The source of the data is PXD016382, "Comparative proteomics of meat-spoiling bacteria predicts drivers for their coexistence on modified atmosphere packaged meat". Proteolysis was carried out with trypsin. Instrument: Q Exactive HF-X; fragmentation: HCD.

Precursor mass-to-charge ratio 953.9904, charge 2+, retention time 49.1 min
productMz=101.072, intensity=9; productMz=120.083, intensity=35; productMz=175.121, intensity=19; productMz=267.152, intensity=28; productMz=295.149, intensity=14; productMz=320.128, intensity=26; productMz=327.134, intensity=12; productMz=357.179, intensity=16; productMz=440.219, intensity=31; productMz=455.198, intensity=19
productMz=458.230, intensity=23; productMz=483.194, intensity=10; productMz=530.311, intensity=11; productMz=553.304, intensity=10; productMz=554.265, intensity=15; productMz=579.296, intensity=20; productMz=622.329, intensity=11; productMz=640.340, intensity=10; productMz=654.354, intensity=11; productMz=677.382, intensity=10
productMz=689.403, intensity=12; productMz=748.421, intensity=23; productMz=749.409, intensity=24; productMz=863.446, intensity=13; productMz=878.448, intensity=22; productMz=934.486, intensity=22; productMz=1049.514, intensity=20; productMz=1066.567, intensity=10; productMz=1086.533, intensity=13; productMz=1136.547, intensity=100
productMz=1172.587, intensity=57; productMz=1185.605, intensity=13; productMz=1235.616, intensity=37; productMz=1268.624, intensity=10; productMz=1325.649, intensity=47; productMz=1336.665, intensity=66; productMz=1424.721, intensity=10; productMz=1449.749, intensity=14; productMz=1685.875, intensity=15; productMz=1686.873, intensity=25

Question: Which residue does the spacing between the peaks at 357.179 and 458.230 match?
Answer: The observed gap, 101.051, agrees with the residue mass of threonine (T), 101.048.

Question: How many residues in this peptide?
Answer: 17 residues long.

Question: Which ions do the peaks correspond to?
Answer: y1 175.121, y4 530.311, y5 677.382, y6 748.421, y7 863.446, y8 934.486, y9 1049.514, y10 1136.547, y11 1235.616, y12 1336.665, y13 1449.749, b3 357.179, b4 458.230, b4-H2O 440.219, b5-H2O 553.304, b6-H2O 654.354, imm. Q 101.072, imm. F 120.083

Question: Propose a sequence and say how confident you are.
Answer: IDQTLTVSDADAFQQVR [99%]
Apparently also in the isolation window: FGDYVGSDYDVTATQLR (2+, m/z 953.95): b3 320.128, b4 483.194, y6 689.403, y9 1066.567, y11 1268.624, y12 1325.649, y13 1424.721